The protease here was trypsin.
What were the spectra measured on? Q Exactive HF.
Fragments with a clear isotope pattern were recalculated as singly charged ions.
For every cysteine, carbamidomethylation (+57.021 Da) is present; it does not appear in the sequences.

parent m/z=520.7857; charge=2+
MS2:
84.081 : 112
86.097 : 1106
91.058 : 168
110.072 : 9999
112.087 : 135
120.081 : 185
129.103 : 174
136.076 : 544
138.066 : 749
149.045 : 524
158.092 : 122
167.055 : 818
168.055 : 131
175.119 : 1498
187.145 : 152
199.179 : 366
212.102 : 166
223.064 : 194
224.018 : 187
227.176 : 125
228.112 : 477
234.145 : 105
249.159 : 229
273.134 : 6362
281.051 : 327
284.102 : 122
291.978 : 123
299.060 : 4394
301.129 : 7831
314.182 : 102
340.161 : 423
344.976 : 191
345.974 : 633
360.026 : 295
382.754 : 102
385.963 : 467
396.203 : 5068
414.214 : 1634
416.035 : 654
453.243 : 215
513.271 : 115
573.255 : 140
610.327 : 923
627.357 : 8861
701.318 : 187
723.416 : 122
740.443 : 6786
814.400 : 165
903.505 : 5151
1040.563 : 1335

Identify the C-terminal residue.
R, that is, arginine.

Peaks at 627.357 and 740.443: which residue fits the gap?
The observed gap, 113.086, agrees with the residue mass of leucine or isoleucine (L/I), 113.084.

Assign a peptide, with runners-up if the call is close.
HYIPNQLR, confident, 98%

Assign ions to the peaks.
[(175.119, "y1+"), (627.357, "y5+"), (314.182, "y5++"), (740.443, "y6+"), (903.505, "y7+"), (301.129, "b2+"), (414.214, "b3+"), (158.092, "y1-NH3+"), (610.327, "y5-NH3+"), (723.416, "y6-NH3+"), (396.203, "b3-H2O+"), (273.134, "a2+"), (1040.563, "precursor+"), (212.102, "internal PN"), (340.161, "internal PNQ"), (453.243, "internal IPNQ"), (86.097, "immonium L/I"), (110.072, "immonium H"), (112.087, "immonium R-NH3"), (136.076, "immonium Y")]